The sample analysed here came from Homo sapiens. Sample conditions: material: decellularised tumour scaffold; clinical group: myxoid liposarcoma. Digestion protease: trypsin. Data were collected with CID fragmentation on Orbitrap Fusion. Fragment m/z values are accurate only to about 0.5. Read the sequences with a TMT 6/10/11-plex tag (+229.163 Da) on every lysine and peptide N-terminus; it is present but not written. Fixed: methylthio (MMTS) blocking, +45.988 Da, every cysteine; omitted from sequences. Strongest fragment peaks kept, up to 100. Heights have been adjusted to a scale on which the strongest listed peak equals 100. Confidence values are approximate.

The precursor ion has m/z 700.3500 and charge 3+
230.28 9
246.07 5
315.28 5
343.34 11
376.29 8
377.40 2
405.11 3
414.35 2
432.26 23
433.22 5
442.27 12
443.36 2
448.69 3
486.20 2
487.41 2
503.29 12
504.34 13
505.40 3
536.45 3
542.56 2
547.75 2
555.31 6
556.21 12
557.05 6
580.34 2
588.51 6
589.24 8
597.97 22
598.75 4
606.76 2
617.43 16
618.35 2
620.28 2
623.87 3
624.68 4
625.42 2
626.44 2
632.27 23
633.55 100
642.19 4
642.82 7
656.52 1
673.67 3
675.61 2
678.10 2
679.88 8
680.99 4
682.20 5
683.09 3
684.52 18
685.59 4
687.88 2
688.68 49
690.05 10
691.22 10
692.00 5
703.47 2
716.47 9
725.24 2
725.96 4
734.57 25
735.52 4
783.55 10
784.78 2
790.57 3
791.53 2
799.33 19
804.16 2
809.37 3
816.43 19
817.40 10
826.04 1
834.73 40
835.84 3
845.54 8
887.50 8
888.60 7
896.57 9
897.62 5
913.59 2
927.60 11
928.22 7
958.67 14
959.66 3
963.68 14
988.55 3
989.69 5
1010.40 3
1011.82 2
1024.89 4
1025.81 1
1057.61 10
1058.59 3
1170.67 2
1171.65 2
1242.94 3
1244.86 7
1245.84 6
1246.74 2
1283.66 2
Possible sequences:
1. AVCM[+15.9949]LSNTTAIAEAWAR, fairly high
Mods: oxidation on M4
Elemental formula: C86[13C]4H148N23[15N]O27S3
Mass error: +3.3 ppm
Share of listed intensity explained: 47%
Bonds covered: 10 of 16
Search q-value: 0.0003
Peak assignments:
246.07: y2+
432.26: y3+
433.22: y3+ 13C
503.29: y4+
556.21: b8++
597.97: b9-H2O++
632.27: y5+
633.55: b10-H2O++
690.05: b11-H2O++
734.57: b12++
799.33: y7-NH3+ or b13++
809.37: b5+
816.43: y7+
817.40: y7+ 13C
834.73: b14++
887.50: y8+
896.57: b6+
897.62: b6+ 13C
927.60: b15++
988.55: y9+
1010.40: b7+
1283.66: b10+